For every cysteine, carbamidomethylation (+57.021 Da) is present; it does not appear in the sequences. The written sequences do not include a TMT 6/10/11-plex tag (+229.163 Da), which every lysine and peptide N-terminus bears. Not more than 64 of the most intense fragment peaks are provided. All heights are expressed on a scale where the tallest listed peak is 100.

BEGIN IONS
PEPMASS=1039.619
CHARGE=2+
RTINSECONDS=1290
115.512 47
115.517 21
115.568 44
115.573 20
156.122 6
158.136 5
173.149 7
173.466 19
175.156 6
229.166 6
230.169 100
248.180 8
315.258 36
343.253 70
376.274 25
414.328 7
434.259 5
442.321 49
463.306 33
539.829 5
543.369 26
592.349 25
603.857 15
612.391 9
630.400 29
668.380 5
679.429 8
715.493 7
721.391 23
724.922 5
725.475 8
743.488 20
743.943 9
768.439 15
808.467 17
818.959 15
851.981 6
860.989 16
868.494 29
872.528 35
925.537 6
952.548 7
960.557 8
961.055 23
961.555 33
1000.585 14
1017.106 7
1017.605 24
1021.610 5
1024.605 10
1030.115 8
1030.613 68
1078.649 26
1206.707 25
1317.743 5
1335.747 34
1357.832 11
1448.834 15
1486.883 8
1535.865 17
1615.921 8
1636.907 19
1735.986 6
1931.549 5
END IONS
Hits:
- IVTSIEQKEESK, 99%
Mods: only the fixed ones
Formula: C83[13C]12H163N18[15N]3O29
Theoretical neutral mass: 2077.2239 Da
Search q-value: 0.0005
Species: Chaetomium thermophilum
Precursor neutral mass: 2077.223 Da
Ions assigned:
ion	m/z
whole tag	230.169
a1+	315.258
b1+	343.253
y1+	376.274
a2+	414.328
b2+	442.321
y2+	463.306
b3+	543.369
y3+	592.349
y6++	603.857
b4-H2O+	612.391
b4+	630.400
y7++	668.380
b8++	679.429
a5+	715.493
y4+	721.391
y8++	724.922
b5-H2O+	725.475
b5+	743.488
b9++	743.943
y9++	768.439
b10++	808.467
y10++	818.959
b11++	851.981
y11++	868.494
b6+	872.528
b7+	1000.585
precursor-H2O++	1030.613
y5+	1078.649
y6+	1206.707
y7-H2O+	1317.743
y7+	1335.747
b8+	1357.832
y8+	1448.834
b9+	1486.883
y9+	1535.865
b10+	1615.921
y10+	1636.907
y11+	1735.986

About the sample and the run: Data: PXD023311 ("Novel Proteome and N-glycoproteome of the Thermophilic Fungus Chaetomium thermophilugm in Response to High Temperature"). Source organism: Thermochaetoides thermophila. Conditions of this sample: strain: CGMCC 3.17990; material: mycelium; medium: CCM medium; time: 3 days growth; temperature: 30, 50 and 55 °C mixed in one TMT set; fraction: 17. Cleavage enzyme: trypsin. How were the spectra acquired? On Q Exactive Plus, using HCD.